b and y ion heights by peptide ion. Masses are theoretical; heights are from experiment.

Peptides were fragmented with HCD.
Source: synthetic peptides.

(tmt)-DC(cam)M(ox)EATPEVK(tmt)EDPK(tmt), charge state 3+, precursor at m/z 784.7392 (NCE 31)
m/z 345.20: 6.0 = b1
m/z 376.28: 2.0 = y1
m/z 473.33: 100.0 = y2
m/z 505.23: 2.0 = b2
m/z 537.83: 4.0 = y5^2
m/z 587.37: 11.0 = y6^2
m/z 588.36: 4.0 = y3
m/z 700.41: 15.0 = y8^2
m/z 717.40: 2.0 = y4
m/z 750.94: 3.0 = y9^2
m/z 781.31: 3.0 = b4
m/z 786.46: 7.0 = y10^2
m/z 818.41: 5.0 = b10^2
m/z 852.34: 3.0 = b5
m/z 882.93: 5.0 = b11^2
m/z 940.44: 72.0 = b12^2
m/z 953.39: 6.0 = b6
m/z 1004.51: 3.0 = y13^2
m/z 1074.66: 2.0 = y5
m/z 1179.49: 3.0 = b8
m/z 1278.55: 1.0 = b9
m/z 1399.82: 2.0 = y8

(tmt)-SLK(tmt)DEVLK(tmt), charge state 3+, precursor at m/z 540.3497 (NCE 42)
m/z 317.20: 40.0 = b1
m/z 376.28: 78.0 = y1
m/z 394.28: 9.0 = b3^2
m/z 430.29: 18.0 = b2
m/z 451.79: 100.0 = b4^2
m/z 489.36: 54.0 = y2
m/z 516.31: 79.0 = b5^2
m/z 565.84: 27.0 = b6^2
m/z 588.43: 23.0 = y3
m/z 595.38: 13.0 = y6^2
m/z 622.39: 15.0 = b7^2
m/z 651.92: 9.0 = y7^2
m/z 717.47: 34.0 = y4
m/z 787.54: 2.0 = b3
m/z 832.50: 16.0 = y5
m/z 902.57: 8.0 = b4
m/z 1031.61: 7.0 = b5
m/z 1130.68: 4.0 = b6
m/z 1243.77: 1.0 = b7

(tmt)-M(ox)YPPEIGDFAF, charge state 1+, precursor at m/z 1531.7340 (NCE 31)
m/z 377.21: 25.0 = b1
m/z 540.27: 34.0 = b2
m/z 637.32: 6.0 = b3
m/z 669.32: 3.0 = y6
m/z 863.42: 18.0 = b5
m/z 895.42: 9.0 = y8
m/z 976.50: 9.0 = b6
m/z 992.47: 100.0 = y9
m/z 1033.52: 2.0 = b7
m/z 1148.55: 10.0 = b8
m/z 1155.54: 7.0 = y10
m/z 1295.62: 4.0 = b9
m/z 1366.66: 4.0 = b10

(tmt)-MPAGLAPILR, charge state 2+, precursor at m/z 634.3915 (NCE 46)
m/z 175.12: 100.0 = y1
m/z 285.19: 2.0 = y5^2
m/z 288.20: 14.0 = y2
m/z 361.21: 72.0 = b1
m/z 401.29: 3.0 = y3
m/z 458.26: 6.0 = b2
m/z 498.34: 29.0 = y4
m/z 529.30: 9.0 = b3
m/z 569.38: 13.0 = y5
m/z 586.32: 74.0 = b4
m/z 682.46: 4.0 = y6
m/z 699.41: 52.0 = b5
m/z 739.48: 14.0 = y7
m/z 770.44: 44.0 = b6
m/z 810.52: 16.0 = y8
m/z 867.50: 1.0 = b7
m/z 907.57: 57.0 = y9

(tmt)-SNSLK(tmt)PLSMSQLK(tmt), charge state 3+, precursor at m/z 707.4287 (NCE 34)
m/z 317.20: 9.0 = b1
m/z 376.28: 37.0 = y1
m/z 431.25: 8.0 = b2
m/z 489.36: 19.0 = y2
m/z 494.81: 100.0 = b5^2
m/z 518.28: 9.0 = b3
m/z 543.34: 6.0 = b6^2
m/z 566.83: 4.0 = y8^2
m/z 599.88: 33.0 = b7^2
m/z 617.42: 11.0 = y3
m/z 631.36: 12.0 = b4
m/z 643.40: 34.0 = b8^2
m/z 704.45: 28.0 = y4
m/z 708.92: 22.0 = b9^2
m/z 745.46: 14.0 = y9^2
m/z 752.43: 14.0 = b10^2
m/z 802.00: 6.0 = y10^2
m/z 816.46: 28.0 = b11^2
m/z 835.49: 14.0 = y5
m/z 845.52: 7.0 = y11^2
m/z 873.01: 13.0 = b12^2
m/z 902.54: 10.0 = y12^2
m/z 922.52: 20.0 = y6
m/z 988.62: 10.0 = b5
m/z 1035.61: 2.0 = y7
m/z 1132.66: 32.0 = y8

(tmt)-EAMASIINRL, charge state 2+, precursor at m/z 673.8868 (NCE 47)
m/z 132.10: 3.0 = y1
m/z 288.20: 13.0 = y2
m/z 359.21: 82.0 = b1
m/z 402.25: 33.0 = y3
m/z 430.25: 61.0 = b2
m/z 515.33: 9.0 = y4
m/z 561.29: 58.0 = b3
m/z 628.41: 2.0 = y5
m/z 632.33: 68.0 = b4
m/z 715.45: 4.0 = y6
m/z 719.36: 100.0 = b5
m/z 832.44: 14.0 = b6
m/z 917.52: 4.0 = y8
m/z 945.53: 2.0 = b7
m/z 988.56: 8.0 = y9
m/z 1059.57: 6.0 = b8

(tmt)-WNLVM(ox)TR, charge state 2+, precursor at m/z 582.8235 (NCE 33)
m/z 175.12: 100.0 = y1
m/z 276.17: 32.0 = y2
m/z 416.25: 54.0 = b1
m/z 423.20: 5.0 = y3
m/z 522.27: 11.0 = y4
m/z 530.29: 71.0 = b2
m/z 635.35: 6.0 = y5
m/z 643.38: 81.0 = b3
m/z 742.44: 90.0 = b4
m/z 749.40: 22.0 = y6
m/z 889.48: 18.0 = b5
m/z 990.53: 7.0 = b6

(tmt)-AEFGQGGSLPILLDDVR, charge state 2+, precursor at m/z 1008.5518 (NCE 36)
m/z 175.12: 22.0 = y1
m/z 274.19: 100.0 = y2
m/z 301.21: 15.0 = b1
m/z 389.21: 23.0 = y3
m/z 430.25: 30.0 = b2
m/z 504.24: 4.0 = y4
m/z 577.32: 9.0 = b3
m/z 617.33: 5.0 = y5
m/z 634.34: 8.0 = b4
m/z 730.41: 5.0 = y6
m/z 762.40: 11.0 = b5
m/z 876.44: 5.0 = b7
m/z 940.55: 12.0 = y8
m/z 963.47: 18.0 = b8
m/z 1053.63: 3.0 = y9
m/z 1076.56: 19.0 = b9
m/z 1140.66: 2.0 = y10
m/z 1173.61: 2.0 = b10
m/z 1197.68: 2.0 = y11
m/z 1254.71: 5.0 = y12
m/z 1286.69: 4.0 = b11
m/z 1382.76: 1.0 = y13
m/z 1399.78: 2.0 = b12
m/z 1439.79: 4.0 = y14
m/z 1586.85: 3.0 = y15

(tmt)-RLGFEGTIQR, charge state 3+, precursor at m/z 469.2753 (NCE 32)
m/z 175.12: 64.0 = y1
m/z 193.64: 10.0 = b1^2
m/z 208.63: 2.0 = y3^2
m/z 250.18: 1.0 = b2^2
m/z 259.16: 3.0 = y4^2
m/z 278.69: 5.0 = b3^2
m/z 303.18: 20.0 = y2
m/z 352.23: 4.0 = b4^2
m/z 386.27: 3.0 = b1
m/z 416.26: 22.0 = y3
m/z 416.75: 29.0 = b5^2
m/z 425.72: 1.0 = y7^2
m/z 445.26: 17.0 = b6^2
m/z 495.78: 86.0 = b7^2
m/z 517.31: 18.0 = y4
m/z 552.32: 51.0 = b8^2
m/z 574.33: 100.0 = y5
m/z 616.35: 48.0 = b9^2
m/z 703.37: 37.0 = y6
m/z 832.49: 2.0 = b5
m/z 850.44: 6.0 = y7
m/z 889.51: 3.0 = b6
m/z 907.46: 10.0 = y8
m/z 990.56: 20.0 = b7
m/z 1020.55: 7.0 = y9
m/z 1103.64: 5.0 = b8

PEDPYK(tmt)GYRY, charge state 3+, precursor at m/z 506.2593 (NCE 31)
m/z 182.08: 1.0 = y1
m/z 227.10: 5.0 = b2
m/z 342.13: 9.0 = b3
m/z 458.27: 2.0 = y5^2
m/z 539.80: 4.0 = y6^2
m/z 558.27: 2.0 = y4
m/z 588.32: 100.0 = y7^2
m/z 645.84: 26.0 = y8^2
m/z 710.36: 29.0 = y9^2